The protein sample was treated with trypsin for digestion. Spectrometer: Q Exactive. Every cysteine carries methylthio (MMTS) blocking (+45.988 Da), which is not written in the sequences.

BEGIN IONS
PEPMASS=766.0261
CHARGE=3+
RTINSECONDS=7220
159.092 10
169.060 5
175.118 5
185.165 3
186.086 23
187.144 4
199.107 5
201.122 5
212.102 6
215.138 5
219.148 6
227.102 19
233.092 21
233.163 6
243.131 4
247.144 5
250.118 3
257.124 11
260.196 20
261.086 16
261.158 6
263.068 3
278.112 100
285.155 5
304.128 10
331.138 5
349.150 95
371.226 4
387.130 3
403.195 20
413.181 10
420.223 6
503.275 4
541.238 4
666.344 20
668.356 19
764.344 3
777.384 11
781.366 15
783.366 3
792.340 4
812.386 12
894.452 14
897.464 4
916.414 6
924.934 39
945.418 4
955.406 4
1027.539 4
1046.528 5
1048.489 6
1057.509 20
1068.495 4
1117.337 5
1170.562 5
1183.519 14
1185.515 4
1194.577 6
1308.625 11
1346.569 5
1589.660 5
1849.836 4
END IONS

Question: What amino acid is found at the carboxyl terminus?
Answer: Lysine, K.

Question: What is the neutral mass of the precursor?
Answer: Neutral mass = 3 × (m/z − 1.00728) = 2295.056 Da.

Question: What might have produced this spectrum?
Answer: YNAVPEWQNHYLDYNELK
Confidence: 0.99
Alternatives: none

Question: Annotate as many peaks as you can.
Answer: 159.092: immonium W | 186.086: internal NA | 199.107: internal PE-CO | 215.138: internal EL-CO | 227.102: internal PE | 243.131: internal EL | 250.118: a2+ | 260.196: y2+ | 261.086: b2-NH3+ | 278.112: b2+ | 285.155: internal NAV | 331.138: b3-H2O+ | 349.150: b3+ | 371.226: y3-H2O+ | 413.181: internal PEW | 503.275: y4+ | 541.238: internal PEWQ | 666.344: y5+ | 764.344: y6-NH3+ | 781.366: y6+ | 792.340: internal PEWQNH | 894.452: y7+ | 916.414: y14-NH3++ | 924.934: y14++ | 945.418: b15-H2O++ | 1057.509: y8+ | 1194.577: y9+ | 1308.625: y10+

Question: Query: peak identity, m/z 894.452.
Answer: At m/z 894.452: y7+, corresponding to the last 7 residues (LDYNELK), charge 1+.

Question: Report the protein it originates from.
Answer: Inorganic phosphate transporter PHO87 (PHO87, P25360), residues 9 to 26.